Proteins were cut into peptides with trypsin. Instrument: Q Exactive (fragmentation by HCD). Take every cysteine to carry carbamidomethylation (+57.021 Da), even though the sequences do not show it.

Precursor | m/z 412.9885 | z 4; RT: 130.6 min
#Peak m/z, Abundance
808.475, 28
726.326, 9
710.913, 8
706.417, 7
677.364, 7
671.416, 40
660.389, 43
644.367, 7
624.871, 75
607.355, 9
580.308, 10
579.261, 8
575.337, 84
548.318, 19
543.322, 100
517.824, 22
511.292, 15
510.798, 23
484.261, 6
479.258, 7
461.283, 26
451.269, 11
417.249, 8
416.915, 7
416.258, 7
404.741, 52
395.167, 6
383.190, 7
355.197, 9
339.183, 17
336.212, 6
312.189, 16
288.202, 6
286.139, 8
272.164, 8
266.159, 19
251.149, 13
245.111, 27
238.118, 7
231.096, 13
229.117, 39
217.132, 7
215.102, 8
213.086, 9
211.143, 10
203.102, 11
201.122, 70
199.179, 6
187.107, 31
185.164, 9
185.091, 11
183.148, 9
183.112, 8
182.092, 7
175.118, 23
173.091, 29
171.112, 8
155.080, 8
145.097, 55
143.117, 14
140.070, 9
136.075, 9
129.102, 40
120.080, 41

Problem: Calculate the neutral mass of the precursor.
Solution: Taking the proton mass 1.00728 off the m/z and then multiplying by 4 gives 1647.925 Da.

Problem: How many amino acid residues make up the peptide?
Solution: Length: 15 residues.

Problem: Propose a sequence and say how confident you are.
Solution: VETAVDLLHKPTGIR
Est. probability: 99%
Other contenders: none

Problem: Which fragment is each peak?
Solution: int(AV-CO) 143.12, int(TA-CO) 145.10, int(TA-H2O) 155.08, int(AV) 171.11, int(TA) 173.09, y1 175.12, int(VD-CO) 187.11, a2 201.12, int(ET-CO) 203.10, int(ET-H2O) 213.09, int(VD) 215.10, b2 229.12, int(ET) 231.10, int(LH) 251.15, int(HK) 266.16, y5²⁺ 272.16, int(AVD) 286.14, y2 288.20, y6²⁺ 336.21, b4-H2O 383.19, y7²⁺ 404.74, y11³⁺ 416.92, y11³⁺+i 417.25, y8²⁺ 461.28, int(DLLH) 479.26, y9²⁺ 517.82, y5 543.32, y10²⁺ 575.34, y11²⁺ 624.87, y12²⁺ 660.39, y6 671.42, y13²⁺ 710.91, y7 808.48